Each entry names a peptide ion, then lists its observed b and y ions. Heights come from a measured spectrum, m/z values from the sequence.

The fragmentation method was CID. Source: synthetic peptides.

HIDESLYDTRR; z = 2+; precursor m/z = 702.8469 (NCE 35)
1230.575  28% = b10
1154.544  13% = y9
1039.517  26% = y8
973.426  100% = b8
910.474  21% = y7
858.399  13% = b7
823.442  3% = y6
695.336  36% = b6
634.318  8% = y10^2+
615.791  3% = b10^2+
582.252  8% = b5
577.775  26% = y9^2+
547.295  8% = y4
520.262  62% = y8^2+
495.220  18% = b4
455.741  5% = y7^2+
432.268  69% = y3
366.177  28% = b3
348.172  26% = b6^2+
331.220  5% = y2
251.150  18% = b2

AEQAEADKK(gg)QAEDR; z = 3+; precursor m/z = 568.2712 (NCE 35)
1085.522  1% = b9
860.422  5% = y6
843.384  2% = b8
816.385  3% = y13^2+
764.847  14% = b13^2+
751.863  94% = y12^2+
715.289  8% = b7
707.334  12% = b12^2+
687.834  100% = y11^2+
652.315  37% = y10^2+
642.813  24% = b11^2+
618.284  13% = y5
607.294  14% = b10^2+
587.794  45% = y9^2+
552.276  59% = y8^2+
543.265  28% = b9^2+
529.225  19% = b5
494.762  25% = y7^2+
490.226  21% = y4
430.715  3% = y6^2+
419.188  6% = y3
400.183  10% = b4
329.146  12% = b3
309.646  2% = y5^2+
290.146  8% = y2
201.087  15% = b2
175.119  1% = y1

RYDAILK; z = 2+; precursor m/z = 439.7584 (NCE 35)
732.404  100% = b6
722.408  2% = y6
619.320  86% = b5
506.236  15% = b4
444.318  9% = y4
435.199  18% = b3
373.281  2% = y3
320.172  2% = b2
260.197  26% = y2
147.113  19% = y1

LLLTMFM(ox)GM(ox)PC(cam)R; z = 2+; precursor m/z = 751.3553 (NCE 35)
1327.592  10% = b11
1275.535  12% = y10
1167.561  2% = b10
1162.451  39% = y9
1070.508  66% = b9
1061.404  33% = y8
930.363  75% = y7
923.473  7% = b8
866.451  22% = b7
783.295  31% = y6
719.416  61% = b6
694.813  7% = y11^2+
638.271  68% = y10^2+
636.259  50% = y5
581.729  21% = y9^2+
579.238  11% = y4
572.348  13% = b5
531.205  4% = y8^2+
465.685  4% = y7^2+
441.307  14% = b4
432.202  100% = y3
392.151  1% = y6^2+
340.259  4% = b3
335.150  2% = y2
227.175  6% = b2

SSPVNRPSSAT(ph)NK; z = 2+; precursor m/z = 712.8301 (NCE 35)
1278.547  3% = b12
1250.589  3% = y11
1164.505  7% = b11
1153.536  2% = y10
1054.468  9% = y9
983.490  21% = b10
940.425  6% = y8
912.453  9% = b9
825.421  4% = b8
784.324  42% = y7
687.271  14% = y6
669.314  16% = y12^2+
641.337  66% = b6
639.777  24% = b12^2+
625.798  100% = y11^2+
600.239  9% = y5
582.756  12% = b11^2+
577.272  100% = y10^2+
513.207  5% = y4
492.249  2% = b10^2+
485.235  7% = b5
442.170  3% = y3
369.698  1% = b7^2+
344.139  16% = y6^2+
272.124  2% = b3
261.156  17% = y2

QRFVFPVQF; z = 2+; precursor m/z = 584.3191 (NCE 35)
1002.552  2% = b8
883.471  2% = y7
874.493  32% = b7
678.372  63% = b5
637.334  16% = y5
531.304  19% = b4
501.780  100% = b8^2+
490.266  49% = y4
437.750  13% = b7^2+
388.216  9% = b6^2+
294.145  13% = y2
285.167  1% = b2

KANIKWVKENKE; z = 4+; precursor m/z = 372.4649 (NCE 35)
647.336  3% = y5
606.348  6% = b10^2+
587.335  3% = y9^2+
530.793  6% = y8^2+
519.241  8% = y4
484.806  3% = b8^2+
466.745  61% = y7^2+
453.586  100% = y11^3+
447.266  3% = b11^3+
429.907  9% = y10^3+
427.266  2% = b4
420.758  5% = b7^2+
404.568  5% = b10^3+
391.892  3% = y9^3+
390.198  5% = y3
366.554  2% = b9^3+
354.198  15% = y8^3+
324.172  3% = y5^2+
323.540  2% = b8^3+
314.182  1% = b3
311.499  6% = y7^3+
276.155  2% = y2
260.124  2% = y4^2+
200.139  1% = b2
195.603  1% = y3^2+
185.792  2% = b5^3+
148.060  7% = y1

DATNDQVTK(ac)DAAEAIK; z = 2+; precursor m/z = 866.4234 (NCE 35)
1585.734  31% = b15
1472.650  13% = b14
1444.728  4% = y13
1401.613  13% = b13
1330.685  12% = y12
1272.570  15% = b12
1215.658  23% = y11
1201.533  9% = b11
1130.496  11% = b10
1087.599  34% = y10
1015.469  19% = b9
988.531  100% = y9
887.483  24% = y8
845.364  10% = b8
808.910  10% = y15^2+
793.371  11% = b15^2+
773.391  39% = y14^2+
744.316  40% = b7
736.829  20% = b14^2+
722.868  15% = y13^2+
717.378  52% = y7
701.310  8% = b13^2+
665.846  3% = y12^2+
645.247  6% = b6
636.789  2% = b12^2+
608.333  1% = y11^2+
602.351  15% = y6
601.270  3% = b11^2+
544.303  11% = y10^2+
531.314  17% = y5
517.189  6% = b5
508.238  1% = b9^2+
494.769  1% = y9^2+
460.277  17% = y4
444.245  1% = y8^2+
402.162  3% = b4
331.234  11% = y3
288.119  2% = b3
260.197  3% = y2

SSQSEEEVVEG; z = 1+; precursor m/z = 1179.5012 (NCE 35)
1104.469  100% = b10
1005.437  6% = y9
975.427  86% = b9
877.379  3% = y8
876.358  53% = b8
777.290  9% = b7
661.304  3% = y6
648.247  3% = b6

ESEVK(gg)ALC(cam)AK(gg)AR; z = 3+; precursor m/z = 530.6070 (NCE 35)
903.483  2% = y7
871.452  3% = b7
832.446  7% = y6
758.368  3% = b6
730.886  11% = y11^2+
719.362  100% = y5
708.351  5% = b11^2+
687.331  26% = b5
672.832  17% = b10^2+
622.848  36% = y9^2+
573.314  84% = y8^2+
559.331  75% = y4
551.763  4% = b9^2+
516.245  11% = b8^2+
488.294  53% = y3
452.245  61% = y7^2+
445.193  9% = b4
436.230  4% = b7^2+
416.727  53% = y6^2+
360.185  86% = y5^2+
346.124  3% = b3
344.169  2% = b5^2+
280.169  11% = y4^2+
246.156  22% = y2
244.651  25% = y3^2+
217.082  3% = b2
175.119  9% = y1

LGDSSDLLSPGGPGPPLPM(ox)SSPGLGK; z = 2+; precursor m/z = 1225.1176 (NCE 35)
1978.943  5% = b21
1891.911  1% = b20
1875.004  2% = y20
1804.879  2% = b19
1761.920  4% = y19
1648.836  27% = y18
1561.804  100% = y17
1560.790  22% = b17
1464.752  5% = y16
1407.730  6% = y15
1350.709  18% = y14
1253.601  6% = b14
1196.579  15% = b13
1099.582  10% = y11
1082.551  5% = y23^2+
1042.505  2% = b11
889.445  41% = y9
888.431  13% = b9
824.922  2% = y18^2+
801.399  8% = b8
781.406  5% = y17^2+
688.315  4% = b7
645.357  3% = y7
575.231  2% = b6
558.325  3% = y6
471.293  9% = y5

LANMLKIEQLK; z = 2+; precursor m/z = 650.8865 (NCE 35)
1154.660  19% = b10
1116.645  11% = y9
1041.576  13% = b9
913.518  15% = b8
871.561  1% = y7
784.475  22% = b7
758.477  1% = y6
671.391  21% = b6
630.382  52% = y5
594.344  43% = y10^2+
577.834  3% = b10^2+
558.826  100% = y9^2+
543.296  3% = b5
521.292  2% = b9^2+
517.298  33% = y4
501.804  4% = y8^2+
457.262  7% = b8^2+
436.284  12% = y7^2+
430.212  1% = b4
392.741  7% = b7^2+
388.255  12% = y3
315.695  10% = y5^2+
260.197  10% = y2

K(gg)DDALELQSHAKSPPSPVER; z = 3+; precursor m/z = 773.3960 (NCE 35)
1537.760  1% = b13
1322.634  4% = b11
1251.596  2% = b10
1204.643  1% = y11
1114.537  3% = b9
1072.535  6% = b19^2+
1067.584  8% = y10
1038.521  20% = y19^2+
1027.505  7% = b8
1008.013  5% = b18^2+
996.547  14% = y9
981.008  100% = y18^2+
958.479  5% = b17^2+
923.495  45% = y17^2+
909.953  4% = b16^2+
899.447  6% = b7
887.976  44% = y16^2+
868.452  40% = y8
831.434  22% = y15^2+
817.910  3% = b14^2+
786.363  5% = b6
781.420  47% = y7
766.913  3% = y14^2+
725.868  30% = b12^2+
710.371  16% = y13^2+
684.367  14% = y6
661.820  11% = b11^2+
657.320  17% = b5
646.341  11% = y12^2+
626.302  11% = b10^2+
602.825  15% = y11^2+
587.315  4% = y5
557.772  3% = b9^2+
544.236  7% = b4
534.296  5% = y10^2+
514.256  3% = b8^2+
500.283  6% = y4
498.777  5% = y9^2+
473.199  9% = b3
434.730  2% = y8^2+
403.230  1% = y3
393.685  1% = b6^2+
391.214  14% = y7^2+
358.172  11% = b2
342.687  2% = y6^2+
329.164  1% = b5^2+
304.162  2% = y2